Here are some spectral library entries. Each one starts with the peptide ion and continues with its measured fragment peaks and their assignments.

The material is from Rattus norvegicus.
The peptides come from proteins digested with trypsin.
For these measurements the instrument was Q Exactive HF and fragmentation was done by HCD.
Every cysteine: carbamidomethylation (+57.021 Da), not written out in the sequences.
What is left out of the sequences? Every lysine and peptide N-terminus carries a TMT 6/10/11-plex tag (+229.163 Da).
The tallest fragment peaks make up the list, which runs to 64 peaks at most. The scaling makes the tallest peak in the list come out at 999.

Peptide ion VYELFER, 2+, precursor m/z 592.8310
    [175.119, 999] = y1
    [120.081, 516] = immonium F
    [734.432, 513] = b4
    [230.171, 505] = tag ion
    [621.345, 490] = b3
    [1027.526, 486]
    [217.050, 395]
    [856.421, 246] = y6
    [881.497, 229] = b5
    [1010.526, 219]
    [329.239, 215] = b1
    [564.316, 210] = y4
    [1026.520, 195]
    [136.076, 176] = immonium Y
    [301.245, 163] = a1
    [217.025, 151]
    [376.276, 138]
    [158.093, 118] = y1-NH3
    [492.306, 113] = b2
    [287.135, 109] = y2-NH3
    [434.205, 109] = y3-NH3
    [269.124, 107]
    [955.480, 98]
    [102.055, 93] = immonium E
    [304.162, 93] = y2
    [489.361, 89]
    [216.728, 88]
    [112.087, 84] = immonium R-NH3
    [116.071, 75]
    [304.306, 74]
    [882.488, 71]
    [732.382, 69]
    [853.506, 67] = a5
    [706.439, 66] = a4
    [188.160, 66]
    [576.390, 62]
    [473.329, 58]
    [216.788, 57]
    [632.404, 55]
    [416.193, 55]
    [316.203, 54]
    [110.072, 53]
    [277.118, 53] = int FE
    [1012.486, 53]
    [534.352, 52]
    [227.104, 45]
    [173.150, 40]
Posterior probability: 99%

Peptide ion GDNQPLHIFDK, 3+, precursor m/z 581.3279
    [110.072, 999] = immonium H
    [638.373, 707] = y3
    [644.322, 619] = b4
    [376.276, 541] = y1
    [854.459, 503] = b6
    [751.456, 422] = y4
    [230.171, 334] = tag ion
    [491.304, 330] = y2
    [702.900, 262]
    [496.262, 248] = b7^2
    [475.809, 233]
    [691.386, 188]
    [223.156, 157] = int LH-CO
    [826.463, 144] = a6
    [620.347, 142]
    [888.519, 137] = y5
    [216.756, 136]
    [251.150, 117] = int LH
    [482.265, 115]
    [371.191, 99]
    [216.784, 92]
    [533.291, 92]
    [322.664, 90]
    [267.148, 90]
    [516.261, 89] = b3
    [402.221, 88] = b2
    [616.325, 85] = a4
    [444.764, 82] = y5^2
    [741.371, 76] = b5
    [759.438, 75]
    [804.465, 73]
    [120.081, 69] = immonium F
    [216.803, 59]
    [175.119, 55]
    [101.071, 52] = immonium Q
    [183.149, 50]
    [327.131, 45]
    [577.357, 41]
    [837.427, 39] = b6-NH3
    [853.448, 39]
    [258.635, 37]
    [688.907, 36]
    [803.450, 36]
    [248.181, 36]
    [344.156, 35]
    [304.299, 35]
    [643.316, 34]
    [552.808, 34] = b8^2
    [455.191, 34] = int DNQP
    [348.204, 32] = int PLH
    [637.362, 31]
    [102.056, 31]
    [1001.588, 30] = y6
    [157.133, 28]
    [445.258, 28]
    [212.103, 28]
    [656.376, 28]
    [461.810, 28]
    [792.921, 27]
    [794.431, 27]
    [110.081, 26]
    [360.201, 26]
    [627.300, 26] = b4-NH3
    [110.063, 25]
Posterior probability: 99%

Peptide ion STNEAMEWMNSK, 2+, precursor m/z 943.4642
    [934.955, 999] = precursor-NH3^2
    [230.171, 929] = tag ion
    [992.458, 584] = b7
    [934.462, 541] = precursor-H2O^2
    [1728.797, 541]
    [661.336, 520] = b4
    [894.472, 504] = y5
    [577.351, 435] = y3
    [104.826, 424]
    [708.393, 386] = y4
    [376.276, 356] = y1
    [104.882, 335]
    [732.375, 333] = b5
    [463.307, 321] = y2
    [1023.518, 301] = y6
    [863.417, 275] = b6
    [1225.599, 263] = y8
    [1178.547, 248] = b8
    [317.202, 243] = b1
    [1727.809, 211]
    [1309.572, 197] = b9
    [1154.557, 193] = y7
    [532.293, 176] = b3
    [418.250, 167] = b2
    [1656.745, 156]
    [921.461, 148]
    [1423.621, 136] = b10
    [1569.734, 131] = y11
    [104.835, 123]
    [633.345, 121] = a4
    [1657.798, 113]
    [104.937, 109]
    [887.449, 94]
    [925.442, 93]
    [1711.765, 92]
    [964.458, 88] = a7
    [104.891, 85]
    [1468.675, 84] = y10
    [289.207, 80] = a1
    [921.951, 79]
    [216.650, 79]
    [1354.630, 74] = y9
    [216.631, 71]
    [248.181, 71]
    [1710.773, 71]
    [1150.544, 70] = a8
    [704.371, 66]
    [173.150, 64]
    [304.318, 61]
    [928.463, 60]
    [1528.682, 60]
    [204.087, 57]
    [175.119, 57]
    [974.463, 56]
    [911.493, 55]
    [920.951, 55]
    [969.554, 55]
    [175.156, 55]
    [1005.499, 53] = y6-H2O
    [1510.655, 53] = b11
    [390.257, 53] = a2
    [138.055, 51]
    [188.160, 51]
    [586.341, 47]
Posterior probability: 99%

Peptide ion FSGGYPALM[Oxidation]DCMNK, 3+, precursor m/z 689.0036
    [376.276, 999] = y1
    [230.171, 930] = tag ion
    [613.880, 562]
    [741.379, 503] = b5
    [957.531, 455]
    [656.860, 444]
    [110.072, 408]
    [343.255, 400]
    [675.427, 357]
    [667.380, 346]
    [875.506, 344]
    [620.882, 333]
    [555.315, 300]
    [475.346, 290]
    [156.077, 289]
    [447.313, 286]
    [490.318, 282] = y2
    [909.468, 278] = b7
    [621.368, 273]
    [235.119, 267]
    [804.475, 260]
    [611.879, 259]
    [1220.685, 253]
    [562.342, 223]
    [248.181, 214]
    [604.392, 188]
    [596.323, 184]
    [315.261, 173]
    [531.300, 163]
    [207.125, 160]
    [489.362, 158]
    [751.920, 156]
    [896.418, 152] = y5
    [136.076, 142] = immonium Y
    [175.119, 133]
    [578.313, 130] = b4
    [1219.677, 126]
    [831.560, 125]
    [484.237, 123]
    [1022.552, 121] = b8
    [713.375, 120]
    [781.386, 120] = y4
    [696.357, 117]
    [828.483, 112]
    [602.333, 110]
    [862.454, 110]
    [547.271, 108]
    [506.791, 107]
    [597.883, 104]
    [538.347, 102]
    [441.202, 102]
    [501.618, 102]
    [929.534, 101]
    [812.993, 101]
    [582.331, 98]
    [460.265, 94]
    [419.723, 93]
    [530.296, 92]
    [217.026, 88]
    [680.893, 88]
    [632.350, 87]
    [690.899, 87]
    [1012.562, 85]
    [905.497, 84]
Posterior probability: 99%